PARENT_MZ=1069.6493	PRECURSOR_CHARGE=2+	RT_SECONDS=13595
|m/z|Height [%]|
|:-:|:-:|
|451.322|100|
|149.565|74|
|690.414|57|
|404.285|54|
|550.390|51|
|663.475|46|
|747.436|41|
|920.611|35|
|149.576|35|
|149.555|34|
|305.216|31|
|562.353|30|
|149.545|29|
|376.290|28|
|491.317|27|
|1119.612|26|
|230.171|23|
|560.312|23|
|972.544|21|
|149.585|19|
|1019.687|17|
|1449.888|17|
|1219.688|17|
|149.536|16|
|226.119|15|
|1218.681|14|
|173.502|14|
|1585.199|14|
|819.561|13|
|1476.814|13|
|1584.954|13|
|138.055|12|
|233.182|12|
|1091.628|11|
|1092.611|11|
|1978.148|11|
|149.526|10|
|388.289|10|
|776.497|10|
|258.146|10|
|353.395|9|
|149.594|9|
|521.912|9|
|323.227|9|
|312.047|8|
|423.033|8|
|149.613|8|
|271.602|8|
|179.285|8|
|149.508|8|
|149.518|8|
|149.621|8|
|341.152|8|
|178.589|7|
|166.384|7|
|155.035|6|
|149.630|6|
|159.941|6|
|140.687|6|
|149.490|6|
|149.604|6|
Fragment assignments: 451.322 is y1 | 550.390 is y2 | 663.475 is y3 | 819.561 is y5 | 920.611 is y6 | 1019.687 is y7 | 404.285 is b1 | 491.317 is b2 | 562.353 is b3 | 690.414 is b4 | 747.436 is b5 | 972.544 is b7 | 1119.612 is b8 | 1218.681 is b9 | 376.290 is a1 | 1091.628 is a8 | 226.119 is internal PQ | 258.146 is internal VTG | 305.216 is tag ion | 1219.688 is b9 isotope
Candidates, best first:
  [TMTpro]-VSAQGPQFVTGVIVK[TMTpro]: very strong
PTMs: a TMTpro tag on the N-terminus and a TMTpro tag on K15
Formula: C86[13C]14H166N20[15N]4O26
Theoretical neutral mass: 2137.2756 Da
Precursor error: +3.9 ppm
Share of listed intensity explained: 54%
Cleavages seen: 12 of 14
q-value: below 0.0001
Protein's organism: Mus musculus
Neutral mass: 2137.284 Da
Stretches of unproven order: P6-Q7, G11-V12

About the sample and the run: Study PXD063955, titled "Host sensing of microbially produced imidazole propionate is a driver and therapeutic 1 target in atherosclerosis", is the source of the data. The sample analysed here came from Mus musculus. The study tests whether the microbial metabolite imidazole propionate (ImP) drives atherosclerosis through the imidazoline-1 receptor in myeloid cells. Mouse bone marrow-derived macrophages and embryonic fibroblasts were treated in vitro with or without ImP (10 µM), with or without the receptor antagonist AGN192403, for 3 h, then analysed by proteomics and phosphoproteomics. Proteins were subjected to digestion with trypsin. The fragmentation method was HCD, and the measurements were made on Orbitrap Fusion.